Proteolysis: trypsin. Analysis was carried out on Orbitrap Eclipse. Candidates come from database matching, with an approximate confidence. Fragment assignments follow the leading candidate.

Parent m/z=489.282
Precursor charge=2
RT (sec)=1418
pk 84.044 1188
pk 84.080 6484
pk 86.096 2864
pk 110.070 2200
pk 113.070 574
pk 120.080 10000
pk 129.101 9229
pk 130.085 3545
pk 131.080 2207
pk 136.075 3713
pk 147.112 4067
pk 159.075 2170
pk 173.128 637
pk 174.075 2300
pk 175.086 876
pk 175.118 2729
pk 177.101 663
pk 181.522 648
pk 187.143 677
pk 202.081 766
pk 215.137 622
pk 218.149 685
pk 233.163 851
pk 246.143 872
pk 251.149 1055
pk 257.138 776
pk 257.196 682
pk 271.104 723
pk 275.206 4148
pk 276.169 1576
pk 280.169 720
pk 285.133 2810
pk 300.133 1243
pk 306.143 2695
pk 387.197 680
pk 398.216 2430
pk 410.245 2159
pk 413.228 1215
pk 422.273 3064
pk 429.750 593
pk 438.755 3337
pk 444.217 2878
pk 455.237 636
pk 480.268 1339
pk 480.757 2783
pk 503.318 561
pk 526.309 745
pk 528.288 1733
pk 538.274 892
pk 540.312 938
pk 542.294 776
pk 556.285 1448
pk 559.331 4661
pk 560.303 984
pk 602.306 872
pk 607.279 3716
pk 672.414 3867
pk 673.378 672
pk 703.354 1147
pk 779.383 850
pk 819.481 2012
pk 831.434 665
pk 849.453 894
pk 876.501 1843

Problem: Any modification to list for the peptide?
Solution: No, nothing to report.

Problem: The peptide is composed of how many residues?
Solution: 8 residues.

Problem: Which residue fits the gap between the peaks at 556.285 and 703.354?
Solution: The residue mass of phenylalanine (F) is 147.068, which matches the gap of 147.069.

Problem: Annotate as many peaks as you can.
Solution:
* 120.080 = imm(F)
* 129.101 = y1-H2O+
* 84.080 = imm(K-NH3)
* 559.331 = y4+
* 275.206 = y2+
* 147.112 = y1+
* 672.414 = y5+
* 130.085 = y1-NH3+
* 438.755 = y7++
* 422.273 = y3+
* 86.096 = imm(L/I)
* 285.133 = int(HF)
* 306.143 = b3+
* 398.216 = int(FLH)
* 131.080 = a2+
* 110.070 = imm(H)
* 159.075 = b2+
* 410.245 = y6++
* 819.481 = y6+
* 876.501 = y7+
* 528.288 = a5+
* 276.169 = int(FK)
* 556.285 = b5+
* 480.268 = parent-H2O++
* 413.228 = int(HFK)
* 703.354 = b6+
* 251.149 = int(LH)
* 538.274 = b5-H2O+
* 257.138 = int(HF-CO)
* 526.309 = int(LHFK)
* 280.169 = y4++
* 257.196 = y2-H2O+
* 455.237 = int(GFLH)

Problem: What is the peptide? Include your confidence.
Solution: TGFLHFKK
Confidence: secure

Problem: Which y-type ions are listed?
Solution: y1, y2, y3, y4, y5, y6 and y7.

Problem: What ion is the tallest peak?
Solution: The ion imm(F) accounts for m/z 120.080: the immonium ion of phenylalanine.